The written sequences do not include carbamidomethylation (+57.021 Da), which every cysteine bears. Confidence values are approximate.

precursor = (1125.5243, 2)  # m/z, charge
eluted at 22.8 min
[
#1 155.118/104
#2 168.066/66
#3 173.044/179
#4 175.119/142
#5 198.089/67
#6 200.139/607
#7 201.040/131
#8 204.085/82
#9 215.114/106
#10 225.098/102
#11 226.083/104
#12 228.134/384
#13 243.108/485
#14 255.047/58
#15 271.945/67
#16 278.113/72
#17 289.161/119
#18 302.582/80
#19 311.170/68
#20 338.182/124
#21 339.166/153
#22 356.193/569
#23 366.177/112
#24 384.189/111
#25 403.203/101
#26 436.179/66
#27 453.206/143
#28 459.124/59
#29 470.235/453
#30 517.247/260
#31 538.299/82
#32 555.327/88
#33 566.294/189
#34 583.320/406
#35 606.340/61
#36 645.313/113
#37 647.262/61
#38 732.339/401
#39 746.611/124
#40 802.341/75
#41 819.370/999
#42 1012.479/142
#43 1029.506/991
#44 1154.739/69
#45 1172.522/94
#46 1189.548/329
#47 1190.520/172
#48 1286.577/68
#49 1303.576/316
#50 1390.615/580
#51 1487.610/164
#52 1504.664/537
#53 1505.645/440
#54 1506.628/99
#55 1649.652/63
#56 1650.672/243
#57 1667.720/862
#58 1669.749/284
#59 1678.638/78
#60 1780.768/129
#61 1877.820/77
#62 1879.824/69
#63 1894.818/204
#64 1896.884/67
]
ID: NIQNIYNSNCPISSQNNNR - 99%
Calculated monoisotopic mass: 2249.0243 Da
Precursor mass error: +4.3 ppm
Matched intensity: 73%
Bonds covered: 16 of 18
Species: Plasmodium falciparum
Fragment ions: 819.370 = y_7 | 1029.506 = y_9 | 1667.720 = y_14 | 200.139 = a_2 | 1390.615 = y_12 | 356.193 = b_3 | 1504.664 = y_13 | 243.108 = internal QN | 470.235 = b_4 | 583.320 = b_5 | 732.339 = y_6 | 228.134 = b_2 | 1189.548 = y_10 | 1303.576 = y_11 | 517.247 = y_4 | 1650.672 = y_14-NH3 | 566.294 = b_5-NH3 | 339.166 = b_3-NH3 | 453.206 = b_4-NH3 | 175.119 = y_1 | 1012.479 = y_9-NH3 | 338.182 = b_3-H2O | 289.161 = y_2 | 645.313 = y_5 | 215.114 = internal QN-CO | 403.203 = y_3 | 1172.522 = y_10-NH3 | 555.327 = a_5 | 1877.820 = y_16-NH3 | 802.341 = y_7-NH3 | 278.113 = internal YN

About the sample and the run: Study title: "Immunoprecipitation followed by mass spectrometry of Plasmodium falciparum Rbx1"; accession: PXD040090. Organism of origin: Plasmodium falciparum 3D7. The sample: treatment: Myc-Trap immunoprecipitation; extract: anti-Myc immunoprecipitate eluate. Protease used: trypsin. Instrument = Q Exactive HF; fragmentation = HCD.